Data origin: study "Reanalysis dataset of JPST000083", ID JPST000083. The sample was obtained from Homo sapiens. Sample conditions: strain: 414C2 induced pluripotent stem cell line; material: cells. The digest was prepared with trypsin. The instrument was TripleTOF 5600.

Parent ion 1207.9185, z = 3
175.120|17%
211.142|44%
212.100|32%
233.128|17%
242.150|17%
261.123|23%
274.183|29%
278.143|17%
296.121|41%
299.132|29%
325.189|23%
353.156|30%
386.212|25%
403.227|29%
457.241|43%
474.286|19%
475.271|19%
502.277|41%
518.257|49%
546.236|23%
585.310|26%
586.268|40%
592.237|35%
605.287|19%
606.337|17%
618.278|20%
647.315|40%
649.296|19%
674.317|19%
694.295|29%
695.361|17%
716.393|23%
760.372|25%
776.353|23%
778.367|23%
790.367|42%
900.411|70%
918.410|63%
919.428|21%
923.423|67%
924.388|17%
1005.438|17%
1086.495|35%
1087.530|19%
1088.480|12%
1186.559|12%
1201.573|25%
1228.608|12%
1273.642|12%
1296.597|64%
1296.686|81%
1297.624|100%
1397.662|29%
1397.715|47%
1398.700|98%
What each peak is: 175.120 [y1], 274.183 [y2], 403.227 [y3], 518.257 [y4], 776.353 [y6], 923.423 [y7], 1086.495 [y8], 1296.597 [y10], 1397.662 [y11], 790.367 [b7], 918.410 [b8], 586.268 [b6-H2O], 900.411 [b8-H2O]
Likeliest peptide: ASPNSFWQPYIQTLPSEYDTPLYFEEDEVR (0.90)
Modifications: none | Elemental formula: C167H233N37O54 | Monoisotopic mass: 3620.6624 Da | Explained intensity: 31% | Cleavages seen: 11 of 29 | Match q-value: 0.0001 | Protein match: Actin-histidine N-methyltransferase (SETD3, Q86TU7) | Measured neutral mass: 3620.734 Da